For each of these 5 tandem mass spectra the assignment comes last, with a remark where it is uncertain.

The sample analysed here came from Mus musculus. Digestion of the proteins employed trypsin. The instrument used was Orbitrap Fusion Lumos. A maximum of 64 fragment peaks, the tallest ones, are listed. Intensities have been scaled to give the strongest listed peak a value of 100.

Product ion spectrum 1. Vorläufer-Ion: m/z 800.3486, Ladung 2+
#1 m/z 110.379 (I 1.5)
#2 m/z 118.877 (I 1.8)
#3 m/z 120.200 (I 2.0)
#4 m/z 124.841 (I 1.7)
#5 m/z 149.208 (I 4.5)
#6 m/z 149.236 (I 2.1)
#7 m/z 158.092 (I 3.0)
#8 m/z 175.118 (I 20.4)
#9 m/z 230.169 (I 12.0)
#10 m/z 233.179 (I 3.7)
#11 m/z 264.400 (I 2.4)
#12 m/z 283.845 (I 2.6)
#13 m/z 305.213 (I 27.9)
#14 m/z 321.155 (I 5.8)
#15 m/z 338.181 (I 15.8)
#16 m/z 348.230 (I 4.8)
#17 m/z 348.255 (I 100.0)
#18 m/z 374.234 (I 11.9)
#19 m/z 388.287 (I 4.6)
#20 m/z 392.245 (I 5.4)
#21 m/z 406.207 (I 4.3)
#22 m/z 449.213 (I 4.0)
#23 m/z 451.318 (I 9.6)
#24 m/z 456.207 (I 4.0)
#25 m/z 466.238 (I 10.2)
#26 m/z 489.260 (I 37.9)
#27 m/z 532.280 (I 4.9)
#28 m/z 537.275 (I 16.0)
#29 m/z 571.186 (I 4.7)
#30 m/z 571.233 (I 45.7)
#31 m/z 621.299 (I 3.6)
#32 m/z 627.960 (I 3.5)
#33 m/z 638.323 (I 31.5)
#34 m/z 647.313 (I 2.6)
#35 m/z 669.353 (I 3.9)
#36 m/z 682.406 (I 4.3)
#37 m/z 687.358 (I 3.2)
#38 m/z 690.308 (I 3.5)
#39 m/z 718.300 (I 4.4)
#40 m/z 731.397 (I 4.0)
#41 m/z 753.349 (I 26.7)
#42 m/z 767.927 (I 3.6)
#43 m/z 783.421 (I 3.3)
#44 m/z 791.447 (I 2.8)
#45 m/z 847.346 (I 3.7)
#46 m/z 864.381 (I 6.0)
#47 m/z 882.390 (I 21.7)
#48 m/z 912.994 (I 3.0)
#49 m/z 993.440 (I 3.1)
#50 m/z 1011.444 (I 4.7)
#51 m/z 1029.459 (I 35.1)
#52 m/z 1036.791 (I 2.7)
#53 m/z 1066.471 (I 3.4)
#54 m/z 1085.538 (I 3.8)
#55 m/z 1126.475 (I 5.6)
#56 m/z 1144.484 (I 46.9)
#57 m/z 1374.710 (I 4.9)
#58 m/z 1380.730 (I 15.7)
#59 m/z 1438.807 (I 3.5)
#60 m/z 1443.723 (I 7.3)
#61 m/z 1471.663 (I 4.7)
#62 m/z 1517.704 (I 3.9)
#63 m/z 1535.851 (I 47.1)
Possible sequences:
* [+304.2071]-C[+47.9847]DFEDTAQYR | about even
Peak identities:
#1 m/z 110.379 (I 1.5) = unknown
#2 m/z 118.877 (I 1.8) = unknown
#3 m/z 120.200 (I 2.0) = unknown
#4 m/z 124.841 (I 1.7) = unknown
#5 m/z 149.208 (I 4.5) = unknown
#6 m/z 149.236 (I 2.1) = unknown
#7 m/z 158.092 (I 3.0) = y1-NH3
#8 m/z 175.118 (I 20.4) = y1
#9 m/z 230.169 (I 12.0) = unknown
#10 m/z 233.179 (I 3.7) = unknown
#11 m/z 264.400 (I 2.4) = unknown
#12 m/z 283.845 (I 2.6) = unknown
#13 m/z 305.213 (I 27.9) = intact tag
#14 m/z 321.155 (I 5.8) = y2-NH3
#15 m/z 338.181 (I 15.8) = y2
#16 m/z 348.230 (I 4.8) = unknown
#17 m/z 348.255 (I 100.0) = unknown
#18 m/z 374.234 (I 11.9) = unknown
#19 m/z 388.287 (I 4.6) = unknown
#20 m/z 392.245 (I 5.4) = unknown
#21 m/z 406.207 (I 4.3) = unknown
#22 m/z 449.213 (I 4.0) = y3-NH3
#23 m/z 451.318 (I 9.6) = unknown
#24 m/z 456.207 (I 4.0) = b1
#25 m/z 466.238 (I 10.2) = y3
#26 m/z 489.260 (I 37.9) = unknown
#27 m/z 532.280 (I 4.9) = unknown
#28 m/z 537.275 (I 16.0) = y4
#29 m/z 571.186 (I 4.7) = unknown
#30 m/z 571.233 (I 45.7) = b2
#31 m/z 621.299 (I 3.6) = y5-NH3
#32 m/z 627.960 (I 3.5) = unknown
#33 m/z 638.323 (I 31.5) = y5
#34 m/z 647.313 (I 2.6) = unknown
#35 m/z 669.353 (I 3.9) = unknown
#36 m/z 682.406 (I 4.3) = unknown
#37 m/z 687.358 (I 3.2) = unknown
#38 m/z 690.308 (I 3.5) = a3
#39 m/z 718.300 (I 4.4) = b3
#40 m/z 731.397 (I 4.0) = unknown
#41 m/z 753.349 (I 26.7) = y6
#42 m/z 767.927 (I 3.6) = unknown
#43 m/z 783.421 (I 3.3) = unknown
#44 m/z 791.447 (I 2.8) = unknown
#45 m/z 847.346 (I 3.7) = b4
#46 m/z 864.381 (I 6.0) = y7-H2O
#47 m/z 882.390 (I 21.7) = y7
#48 m/z 912.994 (I 3.0) = unknown
#49 m/z 993.440 (I 3.1) = unknown
#50 m/z 1011.444 (I 4.7) = y8-H2O
#51 m/z 1029.459 (I 35.1) = y8
#52 m/z 1036.791 (I 2.7) = unknown
#53 m/z 1066.471 (I 3.4) = unknown
#54 m/z 1085.538 (I 3.8) = unknown
#55 m/z 1126.475 (I 5.6) = y9-H2O
#56 m/z 1144.484 (I 46.9) = y9
#57 m/z 1374.710 (I 4.9) = unknown
#58 m/z 1380.730 (I 15.7) = unknown
#59 m/z 1438.807 (I 3.5) = unknown
#60 m/z 1443.723 (I 7.3) = unknown
#61 m/z 1471.663 (I 4.7) = unknown
#62 m/z 1517.704 (I 3.9) = unknown
#63 m/z 1535.851 (I 47.1) = unknown

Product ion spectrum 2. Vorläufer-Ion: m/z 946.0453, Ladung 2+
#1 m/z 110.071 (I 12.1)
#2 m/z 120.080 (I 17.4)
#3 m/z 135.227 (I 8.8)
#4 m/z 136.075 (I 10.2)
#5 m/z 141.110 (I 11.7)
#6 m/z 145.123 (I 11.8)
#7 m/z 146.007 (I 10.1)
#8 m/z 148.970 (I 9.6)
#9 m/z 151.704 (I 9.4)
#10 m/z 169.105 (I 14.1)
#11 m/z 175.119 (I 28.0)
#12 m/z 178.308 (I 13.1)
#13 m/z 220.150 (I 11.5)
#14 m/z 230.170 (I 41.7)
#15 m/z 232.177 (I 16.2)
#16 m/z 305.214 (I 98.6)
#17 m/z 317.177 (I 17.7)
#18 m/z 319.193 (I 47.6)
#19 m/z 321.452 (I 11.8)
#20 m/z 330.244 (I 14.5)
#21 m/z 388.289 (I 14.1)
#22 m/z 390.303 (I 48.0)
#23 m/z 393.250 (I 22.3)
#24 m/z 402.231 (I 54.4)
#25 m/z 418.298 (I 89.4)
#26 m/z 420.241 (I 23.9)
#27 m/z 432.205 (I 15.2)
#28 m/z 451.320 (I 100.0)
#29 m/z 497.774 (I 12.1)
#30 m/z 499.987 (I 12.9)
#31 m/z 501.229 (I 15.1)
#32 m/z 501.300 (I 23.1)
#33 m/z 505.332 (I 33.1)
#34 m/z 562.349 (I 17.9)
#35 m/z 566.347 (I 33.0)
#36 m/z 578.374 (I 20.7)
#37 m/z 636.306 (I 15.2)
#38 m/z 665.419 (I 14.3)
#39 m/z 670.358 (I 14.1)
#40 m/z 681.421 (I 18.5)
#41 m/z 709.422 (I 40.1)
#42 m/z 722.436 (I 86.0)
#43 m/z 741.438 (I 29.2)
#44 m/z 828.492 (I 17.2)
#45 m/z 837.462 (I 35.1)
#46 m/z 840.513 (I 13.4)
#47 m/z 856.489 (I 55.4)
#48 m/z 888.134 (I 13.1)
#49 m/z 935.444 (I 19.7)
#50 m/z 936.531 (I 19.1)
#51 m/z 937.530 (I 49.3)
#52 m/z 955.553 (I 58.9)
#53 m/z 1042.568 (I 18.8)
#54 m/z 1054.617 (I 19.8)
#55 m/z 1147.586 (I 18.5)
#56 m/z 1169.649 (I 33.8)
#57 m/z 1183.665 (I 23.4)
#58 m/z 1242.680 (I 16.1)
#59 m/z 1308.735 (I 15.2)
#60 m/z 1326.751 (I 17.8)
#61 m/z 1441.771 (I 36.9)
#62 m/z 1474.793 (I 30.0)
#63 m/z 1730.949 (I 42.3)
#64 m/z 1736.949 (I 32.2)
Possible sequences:
* [TMTpro]-ISGFFVVDGVDK[TMTpro] | almost certain
Modified residues: a TMTpro tag on the N-terminus and a TMTpro tag on K12 | Theoretical neutral mass: 1890.0748 Da | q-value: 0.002 | Source protein: Multimerin-1 (Mmrn1, B2RPV6) | Specificity: one end was not made by the enzyme
Peak identities:
#1 m/z 110.071 (I 12.1) = unknown
#2 m/z 120.080 (I 17.4) = Imm-F
#3 m/z 135.227 (I 8.8) = unknown
#4 m/z 136.075 (I 10.2) = unknown
#5 m/z 141.110 (I 11.7) = unknown
#6 m/z 145.123 (I 11.8) = unknown
#7 m/z 146.007 (I 10.1) = unknown
#8 m/z 148.970 (I 9.6) = unknown
#9 m/z 151.704 (I 9.4) = unknown
#10 m/z 169.105 (I 14.1) = unknown
#11 m/z 175.119 (I 28.0) = unknown
#12 m/z 178.308 (I 13.1) = unknown
#13 m/z 220.150 (I 11.5) = unknown
#14 m/z 230.170 (I 41.7) = unknown
#15 m/z 232.177 (I 16.2) = unknown
#16 m/z 305.214 (I 98.6) = intact tag
#17 m/z 317.177 (I 17.7) = unknown
#18 m/z 319.193 (I 47.6) = unknown
#19 m/z 321.452 (I 11.8) = unknown
#20 m/z 330.244 (I 14.5) = unknown
#21 m/z 388.289 (I 14.1) = unknown
#22 m/z 390.303 (I 48.0) = a1
#23 m/z 393.250 (I 22.3) = unknown
#24 m/z 402.231 (I 54.4) = unknown
#25 m/z 418.298 (I 89.4) = b1
#26 m/z 420.241 (I 23.9) = unknown
#27 m/z 432.205 (I 15.2) = unknown
#28 m/z 451.320 (I 100.0) = y1
#29 m/z 497.774 (I 12.1) = unknown
#30 m/z 499.987 (I 12.9) = unknown
#31 m/z 501.229 (I 15.1) = unknown
#32 m/z 501.300 (I 23.1) = unknown
#33 m/z 505.332 (I 33.1) = b2
#34 m/z 562.349 (I 17.9) = b3
#35 m/z 566.347 (I 33.0) = y2
#36 m/z 578.374 (I 20.7) = unknown
#37 m/z 636.306 (I 15.2) = unknown
#38 m/z 665.419 (I 14.3) = y3
#39 m/z 670.358 (I 14.1) = unknown
#40 m/z 681.421 (I 18.5) = a4
#41 m/z 709.422 (I 40.1) = b4
#42 m/z 722.436 (I 86.0) = y4
#43 m/z 741.438 (I 29.2) = unknown
#44 m/z 828.492 (I 17.2) = a5
#45 m/z 837.462 (I 35.1) = y5
#46 m/z 840.513 (I 13.4) = unknown
#47 m/z 856.489 (I 55.4) = b5
#48 m/z 888.134 (I 13.1) = unknown
#49 m/z 935.444 (I 19.7) = unknown
#50 m/z 936.531 (I 19.1) = y6
#51 m/z 937.530 (I 49.3) = precursor-NH3++
#52 m/z 955.553 (I 58.9) = b6
#53 m/z 1042.568 (I 18.8) = unknown
#54 m/z 1054.617 (I 19.8) = b7
#55 m/z 1147.586 (I 18.5) = unknown
#56 m/z 1169.649 (I 33.8) = b8
#57 m/z 1183.665 (I 23.4) = unknown
#58 m/z 1242.680 (I 16.1) = unknown
#59 m/z 1308.735 (I 15.2) = unknown
#60 m/z 1326.751 (I 17.8) = unknown
#61 m/z 1441.771 (I 36.9) = unknown
#62 m/z 1474.793 (I 30.0) = unknown
#63 m/z 1730.949 (I 42.3) = unknown
#64 m/z 1736.949 (I 32.2) = unknown

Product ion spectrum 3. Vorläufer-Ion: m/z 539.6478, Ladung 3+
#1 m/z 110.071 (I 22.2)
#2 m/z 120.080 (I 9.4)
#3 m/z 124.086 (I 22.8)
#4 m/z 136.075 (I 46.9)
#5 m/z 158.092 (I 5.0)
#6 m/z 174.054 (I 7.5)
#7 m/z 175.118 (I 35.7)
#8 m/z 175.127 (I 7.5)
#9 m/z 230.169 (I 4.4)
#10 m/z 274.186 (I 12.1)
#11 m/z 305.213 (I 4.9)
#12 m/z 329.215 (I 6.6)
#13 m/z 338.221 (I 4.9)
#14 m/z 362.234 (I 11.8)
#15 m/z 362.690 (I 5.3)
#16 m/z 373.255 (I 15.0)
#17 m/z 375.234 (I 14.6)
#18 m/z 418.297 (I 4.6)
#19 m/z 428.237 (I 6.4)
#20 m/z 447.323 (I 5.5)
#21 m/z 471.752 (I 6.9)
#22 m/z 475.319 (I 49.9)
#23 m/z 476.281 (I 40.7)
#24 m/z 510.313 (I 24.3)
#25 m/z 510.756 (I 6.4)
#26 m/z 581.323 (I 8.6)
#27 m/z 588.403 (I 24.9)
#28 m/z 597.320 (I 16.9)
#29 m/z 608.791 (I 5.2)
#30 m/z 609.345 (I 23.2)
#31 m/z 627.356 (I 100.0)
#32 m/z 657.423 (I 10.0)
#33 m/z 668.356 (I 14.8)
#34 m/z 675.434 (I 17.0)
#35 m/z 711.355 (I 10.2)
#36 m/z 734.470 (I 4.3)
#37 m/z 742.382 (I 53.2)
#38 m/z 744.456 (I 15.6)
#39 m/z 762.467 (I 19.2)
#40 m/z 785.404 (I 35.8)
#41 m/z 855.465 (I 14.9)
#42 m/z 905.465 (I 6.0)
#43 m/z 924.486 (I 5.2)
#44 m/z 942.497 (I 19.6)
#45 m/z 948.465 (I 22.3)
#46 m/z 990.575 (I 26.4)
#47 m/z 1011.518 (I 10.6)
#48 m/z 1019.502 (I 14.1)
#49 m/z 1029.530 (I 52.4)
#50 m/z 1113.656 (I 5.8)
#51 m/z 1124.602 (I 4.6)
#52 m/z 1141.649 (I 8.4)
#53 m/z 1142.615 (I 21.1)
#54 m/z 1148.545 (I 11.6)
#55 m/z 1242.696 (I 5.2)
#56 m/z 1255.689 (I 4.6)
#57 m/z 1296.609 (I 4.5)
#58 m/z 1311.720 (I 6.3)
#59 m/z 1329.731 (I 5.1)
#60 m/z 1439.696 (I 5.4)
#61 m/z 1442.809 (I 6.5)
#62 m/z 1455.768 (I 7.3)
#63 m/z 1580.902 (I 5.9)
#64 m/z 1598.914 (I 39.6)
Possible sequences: unassigned

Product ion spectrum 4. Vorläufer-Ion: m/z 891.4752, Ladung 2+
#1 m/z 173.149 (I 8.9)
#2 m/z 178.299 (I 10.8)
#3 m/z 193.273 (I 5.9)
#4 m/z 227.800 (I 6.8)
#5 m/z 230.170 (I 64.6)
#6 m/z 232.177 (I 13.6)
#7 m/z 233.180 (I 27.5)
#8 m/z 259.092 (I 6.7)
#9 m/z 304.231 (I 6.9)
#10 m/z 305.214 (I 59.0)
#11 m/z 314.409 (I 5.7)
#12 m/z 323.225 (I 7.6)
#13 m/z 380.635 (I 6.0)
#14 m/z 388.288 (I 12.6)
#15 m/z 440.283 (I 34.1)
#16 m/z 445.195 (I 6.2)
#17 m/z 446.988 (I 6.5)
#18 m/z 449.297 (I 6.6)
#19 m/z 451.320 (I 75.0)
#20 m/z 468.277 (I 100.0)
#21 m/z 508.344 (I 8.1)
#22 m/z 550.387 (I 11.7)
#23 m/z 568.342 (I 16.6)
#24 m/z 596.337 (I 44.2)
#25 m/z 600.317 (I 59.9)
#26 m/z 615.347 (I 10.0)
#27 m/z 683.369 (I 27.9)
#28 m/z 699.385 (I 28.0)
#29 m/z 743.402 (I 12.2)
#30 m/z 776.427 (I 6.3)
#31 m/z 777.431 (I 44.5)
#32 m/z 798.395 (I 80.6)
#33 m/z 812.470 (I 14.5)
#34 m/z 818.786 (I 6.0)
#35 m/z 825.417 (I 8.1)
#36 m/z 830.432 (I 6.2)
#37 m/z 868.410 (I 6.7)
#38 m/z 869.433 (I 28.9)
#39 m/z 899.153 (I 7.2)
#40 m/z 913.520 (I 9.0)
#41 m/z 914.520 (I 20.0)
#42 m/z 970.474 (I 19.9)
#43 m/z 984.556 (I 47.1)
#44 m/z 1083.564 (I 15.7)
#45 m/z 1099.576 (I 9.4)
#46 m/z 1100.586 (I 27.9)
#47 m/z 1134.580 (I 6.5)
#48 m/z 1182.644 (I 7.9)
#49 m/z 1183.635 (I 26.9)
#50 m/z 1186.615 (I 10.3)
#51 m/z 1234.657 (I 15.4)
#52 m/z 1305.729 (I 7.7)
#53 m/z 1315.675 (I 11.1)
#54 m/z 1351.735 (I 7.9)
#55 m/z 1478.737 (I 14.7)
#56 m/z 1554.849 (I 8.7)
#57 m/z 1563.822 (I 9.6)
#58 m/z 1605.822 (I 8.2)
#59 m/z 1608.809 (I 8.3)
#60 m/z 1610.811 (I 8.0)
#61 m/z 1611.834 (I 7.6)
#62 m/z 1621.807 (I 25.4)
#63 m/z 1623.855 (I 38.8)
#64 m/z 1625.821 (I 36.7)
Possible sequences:
* [+304.2071]-YQSN[+0.9840]ATLVC[+45.9877]K[+304.2071] | highly likely
Source protein: Titin (Ttn, A2ASS6)
Peak identities:
#1 m/z 173.149 (I 8.9) = unknown
#2 m/z 178.299 (I 10.8) = unknown
#3 m/z 193.273 (I 5.9) = unknown
#4 m/z 227.800 (I 6.8) = unknown
#5 m/z 230.170 (I 64.6) = unknown
#6 m/z 232.177 (I 13.6) = unknown
#7 m/z 233.180 (I 27.5) = unknown
#8 m/z 259.092 (I 6.7) = unknown
#9 m/z 304.231 (I 6.9) = unknown
#10 m/z 305.214 (I 59.0) = intact tag
#11 m/z 314.409 (I 5.7) = unknown
#12 m/z 323.225 (I 7.6) = unknown
#13 m/z 380.635 (I 6.0) = unknown
#14 m/z 388.288 (I 12.6) = unknown
#15 m/z 440.283 (I 34.1) = a1
#16 m/z 445.195 (I 6.2) = unknown
#17 m/z 446.988 (I 6.5) = unknown
#18 m/z 449.297 (I 6.6) = unknown
#19 m/z 451.320 (I 75.0) = y1
#20 m/z 468.277 (I 100.0) = b1
#21 m/z 508.344 (I 8.1) = unknown
#22 m/z 550.387 (I 11.7) = unknown
#23 m/z 568.342 (I 16.6) = a2
#24 m/z 596.337 (I 44.2) = b2
#25 m/z 600.317 (I 59.9) = y2
#26 m/z 615.347 (I 10.0) = unknown
#27 m/z 683.369 (I 27.9) = b3
#28 m/z 699.385 (I 28.0) = y3
#29 m/z 743.402 (I 12.2) = unknown
#30 m/z 776.427 (I 6.3) = unknown
#31 m/z 777.431 (I 44.5) = unknown
#32 m/z 798.395 (I 80.6) = b4
#33 m/z 812.470 (I 14.5) = y4
#34 m/z 818.786 (I 6.0) = unknown
#35 m/z 825.417 (I 8.1) = unknown
#36 m/z 830.432 (I 6.2) = unknown
#37 m/z 868.410 (I 6.7) = unknown
#38 m/z 869.433 (I 28.9) = b5
#39 m/z 899.153 (I 7.2) = unknown
#40 m/z 913.520 (I 9.0) = y5
#41 m/z 914.520 (I 20.0) = unknown
#42 m/z 970.474 (I 19.9) = b6
#43 m/z 984.556 (I 47.1) = y6
#44 m/z 1083.564 (I 15.7) = b7
#45 m/z 1099.576 (I 9.4) = y7
#46 m/z 1100.586 (I 27.9) = unknown
#47 m/z 1134.580 (I 6.5) = unknown
#48 m/z 1182.644 (I 7.9) = unknown
#49 m/z 1183.635 (I 26.9) = unknown
#50 m/z 1186.615 (I 10.3) = y8
#51 m/z 1234.657 (I 15.4) = unknown
#52 m/z 1305.729 (I 7.7) = unknown
#53 m/z 1315.675 (I 11.1) = unknown
#54 m/z 1351.735 (I 7.9) = unknown
#55 m/z 1478.737 (I 14.7) = unknown
#56 m/z 1554.849 (I 8.7) = unknown
#57 m/z 1563.822 (I 9.6) = unknown
#58 m/z 1605.822 (I 8.2) = unknown
#59 m/z 1608.809 (I 8.3) = unknown
#60 m/z 1610.811 (I 8.0) = unknown
#61 m/z 1611.834 (I 7.6) = unknown
#62 m/z 1621.807 (I 25.4) = unknown
#63 m/z 1623.855 (I 38.8) = unknown
#64 m/z 1625.821 (I 36.7) = unknown

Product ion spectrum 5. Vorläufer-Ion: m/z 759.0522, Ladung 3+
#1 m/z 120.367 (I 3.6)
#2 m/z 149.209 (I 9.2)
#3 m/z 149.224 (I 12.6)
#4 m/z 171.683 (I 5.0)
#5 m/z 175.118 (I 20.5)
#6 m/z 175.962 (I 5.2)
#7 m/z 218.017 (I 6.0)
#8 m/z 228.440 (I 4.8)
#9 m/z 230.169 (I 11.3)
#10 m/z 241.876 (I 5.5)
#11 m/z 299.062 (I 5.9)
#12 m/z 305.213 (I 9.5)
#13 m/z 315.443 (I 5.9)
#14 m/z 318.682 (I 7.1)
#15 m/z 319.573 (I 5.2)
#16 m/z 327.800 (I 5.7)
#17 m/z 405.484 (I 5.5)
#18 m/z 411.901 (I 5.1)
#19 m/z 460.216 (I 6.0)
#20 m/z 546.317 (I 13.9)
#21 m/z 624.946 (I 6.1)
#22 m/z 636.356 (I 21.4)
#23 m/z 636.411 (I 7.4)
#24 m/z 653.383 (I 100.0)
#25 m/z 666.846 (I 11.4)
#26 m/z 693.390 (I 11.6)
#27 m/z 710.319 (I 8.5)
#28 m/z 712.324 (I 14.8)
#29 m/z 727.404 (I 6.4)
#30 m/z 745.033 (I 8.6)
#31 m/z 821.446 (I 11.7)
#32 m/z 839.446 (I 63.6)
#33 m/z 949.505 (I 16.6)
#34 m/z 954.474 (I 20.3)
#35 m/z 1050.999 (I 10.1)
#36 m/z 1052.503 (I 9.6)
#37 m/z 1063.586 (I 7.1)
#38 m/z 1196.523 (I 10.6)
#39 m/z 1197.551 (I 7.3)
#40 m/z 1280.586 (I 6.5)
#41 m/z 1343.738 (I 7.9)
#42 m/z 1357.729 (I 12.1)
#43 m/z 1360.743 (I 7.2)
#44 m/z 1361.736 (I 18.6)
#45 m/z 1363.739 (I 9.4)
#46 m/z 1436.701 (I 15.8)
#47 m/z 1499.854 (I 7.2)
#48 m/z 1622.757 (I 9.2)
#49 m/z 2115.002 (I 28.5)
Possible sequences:
* [TMTpro]-PSGFQQIGSDDGEPPRQR | highly likely
Modified residues: a TMTpro tag on the N-terminus | Theoretical neutral mass: 2274.1314 Da | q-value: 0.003 | Source protein: Solute carrier family 2, facilitated glucose transporter member 4 (Slc2a4, P14142)
Peak identities:
#1 m/z 120.367 (I 3.6) = unknown
#2 m/z 149.209 (I 9.2) = unknown
#3 m/z 149.224 (I 12.6) = unknown
#4 m/z 171.683 (I 5.0) = unknown
#5 m/z 175.118 (I 20.5) = y1
#6 m/z 175.962 (I 5.2) = unknown
#7 m/z 218.017 (I 6.0) = unknown
#8 m/z 228.440 (I 4.8) = unknown
#9 m/z 230.169 (I 11.3) = unknown
#10 m/z 241.876 (I 5.5) = unknown
#11 m/z 299.062 (I 5.9) = unknown
#12 m/z 305.213 (I 9.5) = intact tag
#13 m/z 315.443 (I 5.9) = unknown
#14 m/z 318.682 (I 7.1) = y5-NH3++
#15 m/z 319.573 (I 5.2) = unknown
#16 m/z 327.800 (I 5.7) = unknown
#17 m/z 405.484 (I 5.5) = unknown
#18 m/z 411.901 (I 5.1) = unknown
#19 m/z 460.216 (I 6.0) = unknown
#20 m/z 546.317 (I 13.9) = b3
#21 m/z 624.946 (I 6.1) = unknown
#22 m/z 636.356 (I 21.4) = y5-NH3
#23 m/z 636.411 (I 7.4) = unknown
#24 m/z 653.383 (I 100.0) = y5
#25 m/z 666.846 (I 11.4) = unknown
#26 m/z 693.390 (I 11.6) = b4
#27 m/z 710.319 (I 8.5) = unknown
#28 m/z 712.324 (I 14.8) = unknown
#29 m/z 727.404 (I 6.4) = unknown
#30 m/z 745.033 (I 8.6) = unknown
#31 m/z 821.446 (I 11.7) = b5
#32 m/z 839.446 (I 63.6) = y7
#33 m/z 949.505 (I 16.6) = b6
#34 m/z 954.474 (I 20.3) = y8
#35 m/z 1050.999 (I 10.1) = unknown
#36 m/z 1052.503 (I 9.6) = unknown
#37 m/z 1063.586 (I 7.1) = unknown
#38 m/z 1196.523 (I 10.6) = y11-NH3
#39 m/z 1197.551 (I 7.3) = unknown
#40 m/z 1280.586 (I 6.5) = unknown
#41 m/z 1343.738 (I 7.9) = unknown
#42 m/z 1357.729 (I 12.1) = unknown
#43 m/z 1360.743 (I 7.2) = unknown
#44 m/z 1361.736 (I 18.6) = unknown
#45 m/z 1363.739 (I 9.4) = unknown
#46 m/z 1436.701 (I 15.8) = b11
#47 m/z 1499.854 (I 7.2) = unknown
#48 m/z 1622.757 (I 9.2) = b13
#49 m/z 2115.002 (I 28.5) = unknown